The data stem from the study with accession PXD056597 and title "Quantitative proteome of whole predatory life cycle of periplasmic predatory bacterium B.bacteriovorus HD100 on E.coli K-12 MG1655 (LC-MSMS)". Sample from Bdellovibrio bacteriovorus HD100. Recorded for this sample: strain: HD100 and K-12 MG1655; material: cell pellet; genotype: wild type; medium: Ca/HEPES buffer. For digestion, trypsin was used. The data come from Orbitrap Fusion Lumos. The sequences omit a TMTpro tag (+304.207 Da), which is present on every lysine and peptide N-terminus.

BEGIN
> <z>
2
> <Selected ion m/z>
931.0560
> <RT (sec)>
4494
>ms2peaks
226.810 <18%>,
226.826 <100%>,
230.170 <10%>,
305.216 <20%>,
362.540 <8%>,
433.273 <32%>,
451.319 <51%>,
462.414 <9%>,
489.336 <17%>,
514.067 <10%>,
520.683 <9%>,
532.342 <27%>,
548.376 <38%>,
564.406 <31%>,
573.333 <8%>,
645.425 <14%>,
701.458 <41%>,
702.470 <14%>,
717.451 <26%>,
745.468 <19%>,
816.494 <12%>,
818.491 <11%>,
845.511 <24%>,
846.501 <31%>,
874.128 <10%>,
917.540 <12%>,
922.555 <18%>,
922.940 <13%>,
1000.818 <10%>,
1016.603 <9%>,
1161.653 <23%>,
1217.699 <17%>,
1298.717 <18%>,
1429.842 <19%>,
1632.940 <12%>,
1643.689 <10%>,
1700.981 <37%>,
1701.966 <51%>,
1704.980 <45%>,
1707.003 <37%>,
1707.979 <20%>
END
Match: QVLAEVTDHLK (0.99)
Elemental formula: C71[13C]14H143N17[15N]4O24; Mass error: +0.5 ppm; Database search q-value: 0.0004; Protein: Alanine--tRNA ligase (alaS, P61698); Position in protein: 818-828; Organism: Bdellovibrio bacteriovorus; Measured neutral mass: 1860.097 Da
Annotated peaks: 451.319: y_1; 701.458: y_3; 433.273: b_1; 564.406: y_2; 532.342: b_2; 845.511: b_5; 305.216: whole tag; 922.555: parent-NH3 2+; 645.425: b_3; 917.540: y_5; 816.494: y_4; 1016.603: y_6; 573.333: y_7 2+